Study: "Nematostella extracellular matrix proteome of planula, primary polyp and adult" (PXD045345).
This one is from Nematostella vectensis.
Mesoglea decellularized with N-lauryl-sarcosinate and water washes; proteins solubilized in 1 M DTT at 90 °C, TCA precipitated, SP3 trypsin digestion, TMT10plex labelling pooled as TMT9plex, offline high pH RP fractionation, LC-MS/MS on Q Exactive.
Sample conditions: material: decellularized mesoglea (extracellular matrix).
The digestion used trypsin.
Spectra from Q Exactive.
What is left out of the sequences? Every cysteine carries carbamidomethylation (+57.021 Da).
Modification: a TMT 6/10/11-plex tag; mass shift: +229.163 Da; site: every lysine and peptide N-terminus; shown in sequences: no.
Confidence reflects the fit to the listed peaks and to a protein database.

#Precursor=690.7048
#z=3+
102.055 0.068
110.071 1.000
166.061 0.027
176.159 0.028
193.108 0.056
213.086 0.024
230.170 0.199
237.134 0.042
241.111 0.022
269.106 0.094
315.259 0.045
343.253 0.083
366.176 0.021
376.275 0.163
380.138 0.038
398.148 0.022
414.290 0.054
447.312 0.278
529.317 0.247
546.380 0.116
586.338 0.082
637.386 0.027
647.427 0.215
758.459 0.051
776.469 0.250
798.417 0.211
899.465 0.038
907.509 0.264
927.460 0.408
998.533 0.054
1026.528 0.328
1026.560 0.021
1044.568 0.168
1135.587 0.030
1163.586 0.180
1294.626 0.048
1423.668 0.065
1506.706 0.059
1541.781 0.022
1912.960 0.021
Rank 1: IADGPDEVHMETVAK (confidence 0.99)
Mass error: +2.7 ppm
Intensity explained: 97%
From protein: Acyl-CoA dehydrogenase family member 11 (NEMVEDRAFT_v1g164768, A7S026)
Residues whose order the peaks leave open: P5-D6
Annotation: 102.055 is E immonium, 110.071 is H immonium, 213.086 is int PD, 230.170 is cleaved tag, 237.134 is int VH, 241.111 is int HM-CO, 269.106 is int HM, 315.259 is a1, 343.253 is b1, 366.176 is int EVH, 376.275 is y1, 380.138 is int HME-H2O, 398.148 is int HME, 414.290 is b2, 447.312 is y2, 529.317 is b3, 546.380 is y3, 586.338 is b4, 647.427 is y4, 758.459 is y5-H2O, 776.469 is y5, 798.417 is b6, 899.465 is a7, 907.509 is y6, 927.460 is b7, 998.533 is a8, 1026.528 is b8, 1026.560 is y7-H2O, 1044.568 is y7, 1135.587 is a9, 1163.586 is b9, 1294.626 is b10, 1423.668 is b11, 1506.706 is b12-H2O, 1541.781 is y12